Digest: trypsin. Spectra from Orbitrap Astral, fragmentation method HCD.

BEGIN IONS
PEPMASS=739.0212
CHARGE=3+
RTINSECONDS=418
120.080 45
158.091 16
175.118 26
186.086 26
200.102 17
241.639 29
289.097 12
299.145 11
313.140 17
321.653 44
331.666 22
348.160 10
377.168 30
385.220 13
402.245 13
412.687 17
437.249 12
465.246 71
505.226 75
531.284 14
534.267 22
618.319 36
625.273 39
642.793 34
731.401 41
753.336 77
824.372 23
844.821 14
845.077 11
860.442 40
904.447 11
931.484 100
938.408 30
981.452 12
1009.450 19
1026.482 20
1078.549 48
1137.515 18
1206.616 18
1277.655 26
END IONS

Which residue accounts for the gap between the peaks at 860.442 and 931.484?
The interval measures 71.042 and matches alanine (A), residue mass 71.037.

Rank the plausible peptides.
[TMTpro]-C[Carbamidomethyl]C[Carbamidomethyl]QANAQFAEISENLR (confidence 99%)

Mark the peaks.
175.118 = y1; 402.245 = y3; 531.284 = y4; 618.319 = y5; 731.401 = y6; 860.442 = y7; 931.484 = y8; 1078.549 = y9; 1206.616 = y10; 1277.655 = y11; 465.246 = b1; 625.273 = b2; 753.336 = b3; 824.372 = b4; 938.408 = b5; 1009.450 = b6; 1137.515 = b7; 158.091 = y1-17; 385.220 = y3-17; 437.249 = a1; 981.452 = a6; 186.086 = int. AN; 200.102 = int. QA; 289.097 = int. C[Carbamidomethyl]Q; 120.080 = immonium F

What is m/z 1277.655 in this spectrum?
The signal at m/z 1277.655 is annotated y11: the last 11 residues (AQFAEISENLR), charge 1+.